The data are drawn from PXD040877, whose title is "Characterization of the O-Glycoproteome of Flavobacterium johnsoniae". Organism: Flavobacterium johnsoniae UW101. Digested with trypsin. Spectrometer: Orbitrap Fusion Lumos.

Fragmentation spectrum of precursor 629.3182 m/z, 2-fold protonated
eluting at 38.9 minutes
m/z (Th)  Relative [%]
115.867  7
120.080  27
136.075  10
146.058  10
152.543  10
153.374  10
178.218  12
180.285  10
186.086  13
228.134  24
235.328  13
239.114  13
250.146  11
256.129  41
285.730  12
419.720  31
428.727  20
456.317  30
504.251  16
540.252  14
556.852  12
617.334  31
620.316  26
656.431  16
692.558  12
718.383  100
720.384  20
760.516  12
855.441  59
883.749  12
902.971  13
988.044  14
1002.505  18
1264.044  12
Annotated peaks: y7 (718.383) | b7 (855.441) | b2 (256.129) | y6 (617.334) | imm. F (120.080) | precursor-H2O 2+ (620.316) | a2 (228.134) | y9 (1002.505) | y5 (504.251) | b4 (540.252) | int. HT (239.114)
Best match: (fo)-NLFHTITNGGR
Certainty: 85%
Not ruled out: another sequence or form (15%)
Molecular formula: C54H84N18O17
Monoisotopic mass: 1256.6262 Da
Mass error: -3.4 ppm
Matched intensity: 53%
Cleavages seen: 5 of 10
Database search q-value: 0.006
Organism: Flavobacterium johnsoniae